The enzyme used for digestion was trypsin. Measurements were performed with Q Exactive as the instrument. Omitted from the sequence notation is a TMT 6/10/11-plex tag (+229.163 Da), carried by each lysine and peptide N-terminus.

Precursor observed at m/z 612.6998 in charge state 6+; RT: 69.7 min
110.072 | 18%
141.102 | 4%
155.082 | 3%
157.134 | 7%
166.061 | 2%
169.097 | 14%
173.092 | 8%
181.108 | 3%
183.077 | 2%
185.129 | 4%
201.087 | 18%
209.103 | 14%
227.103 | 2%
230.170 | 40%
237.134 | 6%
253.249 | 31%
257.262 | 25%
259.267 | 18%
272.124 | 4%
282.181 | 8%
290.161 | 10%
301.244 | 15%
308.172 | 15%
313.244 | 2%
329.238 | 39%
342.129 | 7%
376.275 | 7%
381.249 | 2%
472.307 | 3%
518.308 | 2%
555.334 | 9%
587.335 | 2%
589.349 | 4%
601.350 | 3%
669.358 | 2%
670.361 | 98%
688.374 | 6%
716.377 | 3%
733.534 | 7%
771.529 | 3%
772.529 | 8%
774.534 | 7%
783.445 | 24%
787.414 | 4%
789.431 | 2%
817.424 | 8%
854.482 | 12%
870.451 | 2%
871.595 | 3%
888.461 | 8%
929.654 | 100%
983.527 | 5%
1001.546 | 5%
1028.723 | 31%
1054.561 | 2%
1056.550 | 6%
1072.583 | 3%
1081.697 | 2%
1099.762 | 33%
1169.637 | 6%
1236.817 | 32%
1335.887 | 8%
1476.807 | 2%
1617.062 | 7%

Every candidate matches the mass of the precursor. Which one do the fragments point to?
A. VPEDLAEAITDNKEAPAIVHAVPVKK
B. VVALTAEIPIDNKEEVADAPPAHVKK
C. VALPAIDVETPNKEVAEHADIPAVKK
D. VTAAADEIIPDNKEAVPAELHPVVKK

A
Compare the matched b and y ions: 15 for A, 3 for B, 3 for C and 4 for D.

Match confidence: very high, 99%
Peak assignments: 110.072 (immonium H) | 141.102 (int AP-CO) | 157.134 (int LA-CO) | 169.097 (int AP) | 173.092 (int AE-CO) | 181.108 (int HA-CO) | 183.077 (int AE-H2O) | 185.129 (int LA) | 201.087 (int AE) | 209.103 (int HA) | 227.103 (int PE) | 230.170 (whole tag) | 237.134 (int VH) | 272.124 (int AEA) | 282.181 (int PAI) | 301.244 (a1) | 308.172 (int VHA) | 329.238 (b1) | 342.129 (int PED) | 376.275 (y1) | 381.249 (int PAIV) | 472.307 (int NK) | 518.308 (int PAIVH) | 555.334 (b3) | 587.335 (int DNK) | 589.349 (int PAIVHA) | 601.350 (int NKE) | 670.361 (b4) | 716.377 (int DNKE) | 733.534 (y2) | 783.445 (b5) | 854.482 (b6) | 929.654 (y4) | 983.527 (b7) | 1028.723 (y5) | 1054.561 (b8) | 1099.762 (y6) | 1236.817 (y7) | 1335.887 (y8) | 1617.062 (y11)